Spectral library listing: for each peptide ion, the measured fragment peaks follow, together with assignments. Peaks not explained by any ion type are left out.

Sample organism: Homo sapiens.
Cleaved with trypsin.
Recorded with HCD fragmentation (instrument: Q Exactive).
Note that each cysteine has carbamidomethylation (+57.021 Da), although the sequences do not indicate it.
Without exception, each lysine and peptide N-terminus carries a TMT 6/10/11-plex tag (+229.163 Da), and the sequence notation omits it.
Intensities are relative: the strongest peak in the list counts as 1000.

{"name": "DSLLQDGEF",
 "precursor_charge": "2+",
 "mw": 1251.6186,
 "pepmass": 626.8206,
 "Mz": [101.071, 102.056, 120.081, 166.087, 230.171, 277.119, 345.198, 432.230, 517.320, 545.315, 658.399, 803.401, 901.479],
 "i": [244, 466, 1000, 255, 691, 240, 275, 293, 184, 789, 506, 318, 139],
 "annotation": ["Imm-Q", "Imm-E", "Imm-F", "y1", "whole tag", "y2-18", "b1", "b2", "a3", "b3", "b4", "y7-18", "b6"]}
Confidence in the match: 99%